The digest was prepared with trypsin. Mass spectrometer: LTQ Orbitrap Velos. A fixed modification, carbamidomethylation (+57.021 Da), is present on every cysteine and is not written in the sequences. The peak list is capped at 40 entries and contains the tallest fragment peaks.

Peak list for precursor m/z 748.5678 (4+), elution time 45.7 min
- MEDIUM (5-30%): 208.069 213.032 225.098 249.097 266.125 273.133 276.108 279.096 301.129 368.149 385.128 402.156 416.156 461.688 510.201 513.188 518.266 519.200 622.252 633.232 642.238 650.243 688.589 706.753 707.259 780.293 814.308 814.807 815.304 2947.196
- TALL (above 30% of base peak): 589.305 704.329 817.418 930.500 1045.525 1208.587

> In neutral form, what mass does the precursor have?
Mass (neutral) 2990.242 Da, computed as (m/z − 1.00728) × 4.

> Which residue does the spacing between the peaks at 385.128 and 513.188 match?
The spacing of 128.060 matches glutamine (Q), whose residue mass is 128.059.

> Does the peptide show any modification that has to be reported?
The answer is no.

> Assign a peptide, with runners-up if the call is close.
SCHQHYHSMDEFSHYDLLDANTQR (high, 98%)

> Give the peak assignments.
{"589.305": "y5", "704.329": "y6", "817.418": "y7", "1045.525": "y9", "930.500": "y8", "1208.587": "y10", "815.304": "b13-NH3^2+", "225.098": "int. HS", "301.129": "int. HY", "650.243": "b5", "814.807": "b13-H2O^2+", "266.125": "int. HQ", "642.238": "b10^2+", "273.133": "int. HY-CO", "706.753": "b11^2+", "510.201": "b8-H2O^2+", "518.266": "y4", "622.252": "a5", "780.293": "b12^2+", "513.188": "b4", "519.200": "b8^2+", "416.156": "int. HYD", "279.096": "int. YD", "385.128": "b3"}

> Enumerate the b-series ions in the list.
b3, b4, b5, b8, b10, b11 and b12.

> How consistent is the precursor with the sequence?
A theoretical m/z of 748.5688 puts the error at -1.3 ppm.

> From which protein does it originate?
Protein-lysine 6-oxidase (LOX, P28300), residues 290 to 313.